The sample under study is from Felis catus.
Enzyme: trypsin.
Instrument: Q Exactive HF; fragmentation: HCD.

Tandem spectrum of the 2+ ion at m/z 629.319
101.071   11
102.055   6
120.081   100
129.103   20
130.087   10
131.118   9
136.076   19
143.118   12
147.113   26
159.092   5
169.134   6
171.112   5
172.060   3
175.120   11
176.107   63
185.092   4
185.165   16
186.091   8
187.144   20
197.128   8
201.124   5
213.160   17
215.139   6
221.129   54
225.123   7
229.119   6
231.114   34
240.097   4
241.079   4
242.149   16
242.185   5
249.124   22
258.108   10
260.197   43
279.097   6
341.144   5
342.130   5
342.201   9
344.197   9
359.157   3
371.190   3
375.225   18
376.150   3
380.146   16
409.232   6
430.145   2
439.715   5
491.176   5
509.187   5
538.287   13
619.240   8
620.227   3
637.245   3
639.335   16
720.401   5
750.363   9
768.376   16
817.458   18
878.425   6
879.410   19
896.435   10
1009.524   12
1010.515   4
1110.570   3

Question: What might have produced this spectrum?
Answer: FTLQETYDLK (very high, 99%)

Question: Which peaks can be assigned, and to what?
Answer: 120.081 is imm F, 221.129 is a2, 260.197 is y2, 231.114 is b2-H2O, 147.113 is y1, 249.124 is b2, 187.144 is int(TL-CO), 129.103 is y1-H2O, 879.410 is y7-NH3, 136.076 is imm Y, 375.225 is y3, 639.335 is y5, 242.149 is int(LQ), 380.146 is int(TYD), 768.376 is y6, 538.287 is y4, 1009.524 is y8, 101.071 is imm Q, 130.087 is y1-NH3, 896.435 is y7, 258.108 is int(QE), 750.363 is y6-H2O, 344.197 is b3-H2O, 197.128 is int(TL-H2O), 878.425 is y7-H2O, 102.055 is imm E, 279.097 is int(YD), 229.119 is int(DL), 215.139 is int(TL), 509.187 is int(ETYD), 242.185 is y2-H2O, 201.124 is int(DL-CO), 439.715 is y7-H2O++, 341.144 is int(QET-H2O), 240.097 is int(QE-H2O), 371.190 is int(LQE), 359.157 is int(QET), 1110.570 is y9

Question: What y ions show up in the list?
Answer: y1, y2, y3, y4, y5, y6, y7, y8 and y9.

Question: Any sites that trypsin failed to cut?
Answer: None.

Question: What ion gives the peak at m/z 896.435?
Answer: m/z 896.435 is due to y7, that is, the last 7 residues (QETYDLK), charge 1+.